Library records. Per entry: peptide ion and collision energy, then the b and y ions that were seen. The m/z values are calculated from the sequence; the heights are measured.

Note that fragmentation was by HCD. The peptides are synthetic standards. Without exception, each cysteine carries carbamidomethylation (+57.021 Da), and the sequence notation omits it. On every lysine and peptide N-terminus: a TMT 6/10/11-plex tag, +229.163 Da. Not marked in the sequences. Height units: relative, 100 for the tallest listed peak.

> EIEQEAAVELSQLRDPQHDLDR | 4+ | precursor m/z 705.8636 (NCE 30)
175.119[31] y1
328.162[8] y5 2+
359.213[7] b1
403.230[19] y3
440.717[26] y7 2+
472.297[35] b2
518.257[9] y4
531.609[4] y13 3+
574.624[6] y14 3+
576.281[4] y9 2+
601.339[60] b3
607.646[9] y15 3+
631.326[6] y16 3+
632.823[11] y10 2+
655.005[6] y17 3+
655.316[13] y5
696.853[16] y11 2+
729.398[56] b4
740.369[52] y12 2+
796.911[61] y13 2+
858.441[49] b5
861.432[100] y14 2+
880.427[44] y7
910.966[71] y15 2+
929.478[34] b6
946.485[59] y16 2+
971.010[31] b15 2+
982.003[37] y17 2+
1000.515[54] b7
1046.525[13] y18 2+
1083.566[9] b17 2+
1099.583[8] b8
1228.626[7] b9

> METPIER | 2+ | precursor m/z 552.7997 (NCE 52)
175.119[100] y1
304.162[9] y2
361.211[35] b1
417.246[2] y3
490.253[68] b2
514.298[13] y4
591.301[46] b3
615.346[6] y5
688.354[2] b4
744.389[2] y6

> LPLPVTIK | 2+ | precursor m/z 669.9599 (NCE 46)
343.254[100] b1
376.276[82] y1
393.768[1] y5 2+
440.307[26] b2
489.360[36] y2
553.391[22] b3
590.407[66] y3
650.444[1] b4
689.476[13] y4
749.512[4] b5
786.529[48] y5
850.560[2] b6
899.613[4] y6
996.665[8] y7

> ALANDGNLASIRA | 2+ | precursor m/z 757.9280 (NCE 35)
246.156[9] y2
301.207[93] b1
359.240[7] y3
414.291[59] b2
446.272[10] y4
485.328[30] b3
517.309[10] y5
599.371[16] b4
630.393[6] y6
713.404[25] b12 2+
714.398[68] b5
744.436[2] y7
771.420[11] b6
801.458[100] y8
885.463[39] b7
916.485[7] y9
998.547[12] b8
1030.528[18] y10
1069.584[11] b9
1101.565[27] y11
1156.616[7] b10
1214.649[26] y12
1269.700[3] b11